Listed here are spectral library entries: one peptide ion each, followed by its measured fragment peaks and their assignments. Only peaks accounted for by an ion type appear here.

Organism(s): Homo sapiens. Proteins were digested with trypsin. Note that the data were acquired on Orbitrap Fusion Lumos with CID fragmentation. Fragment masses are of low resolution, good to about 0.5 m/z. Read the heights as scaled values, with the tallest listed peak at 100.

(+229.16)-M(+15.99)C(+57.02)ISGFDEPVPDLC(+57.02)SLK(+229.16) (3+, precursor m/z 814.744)
376.26 19 y1
377.20 6 b1
472.29 7 y2-NH3
489.32 6 y2
531.51 100 y7++
576.39 14 y3
593.35 5 b8++
629.55 36 y9++
641.92 14 b9++
650.40 6 b3
691.65 33 b10++
736.51 12 y4
854.27 12 b13++
941.43 8 b6
1034.35 15 b16++
1043.56 5 y7-H2O
1056.36 5 b7
1061.60 39 y7
1062.58 31 y7 isotope
1185.46 25 b8
1381.58 33 b10
Estimated probability: 0.99